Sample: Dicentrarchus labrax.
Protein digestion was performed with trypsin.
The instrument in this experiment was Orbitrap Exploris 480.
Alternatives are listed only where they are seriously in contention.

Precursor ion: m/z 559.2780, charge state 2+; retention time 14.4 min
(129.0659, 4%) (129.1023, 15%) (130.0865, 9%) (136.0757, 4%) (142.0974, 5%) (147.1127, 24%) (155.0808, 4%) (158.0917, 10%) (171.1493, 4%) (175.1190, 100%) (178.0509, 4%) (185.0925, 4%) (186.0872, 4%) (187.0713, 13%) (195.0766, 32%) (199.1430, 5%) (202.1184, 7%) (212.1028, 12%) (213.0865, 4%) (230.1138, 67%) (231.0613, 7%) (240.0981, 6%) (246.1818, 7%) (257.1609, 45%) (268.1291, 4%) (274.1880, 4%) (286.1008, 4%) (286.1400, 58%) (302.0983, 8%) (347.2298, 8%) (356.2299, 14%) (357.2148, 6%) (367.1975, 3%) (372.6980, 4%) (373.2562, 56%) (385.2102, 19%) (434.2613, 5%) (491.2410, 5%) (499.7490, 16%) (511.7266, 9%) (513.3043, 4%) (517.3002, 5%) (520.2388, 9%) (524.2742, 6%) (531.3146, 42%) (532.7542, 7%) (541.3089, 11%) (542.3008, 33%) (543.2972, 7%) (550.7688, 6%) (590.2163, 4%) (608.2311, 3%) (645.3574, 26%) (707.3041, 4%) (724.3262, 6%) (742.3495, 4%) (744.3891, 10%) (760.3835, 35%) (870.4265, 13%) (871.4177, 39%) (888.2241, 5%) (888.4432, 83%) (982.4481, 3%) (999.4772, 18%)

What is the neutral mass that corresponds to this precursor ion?
The expression (m/z − 1.00728) × 2 evaluates to 1116.541 Da.

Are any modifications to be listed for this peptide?
None to report.

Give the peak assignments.
147.1127: y1 +K; 246.1818: y2 +V; 347.2298: y3 +T; 434.2613: y4 +S; 531.3146: y5 +P; 645.3574: y6 +N; 760.3835: y7 +D; 888.4432: y8 +Q; 230.1138: b2 +TQ; 129.1023: y1-H2O; 130.0865: y1-NH3; 513.3043: y5-H2O; 870.4265: y8-H2O; 871.4177: y8-NH3; 999.4772: y9-NH3; 499.7490: y9-H2O 2+; 212.1028: b2-H2O; 213.0865: b2-NH3; 202.1184: a2; 550.7688: parent-NH3 2+; 185.0925: int. PS; 268.1291: int. PST-H2O; 286.1400: int. PST; 385.2102: int. PSTV

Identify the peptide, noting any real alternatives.
  TQQDNPSTVK	0.99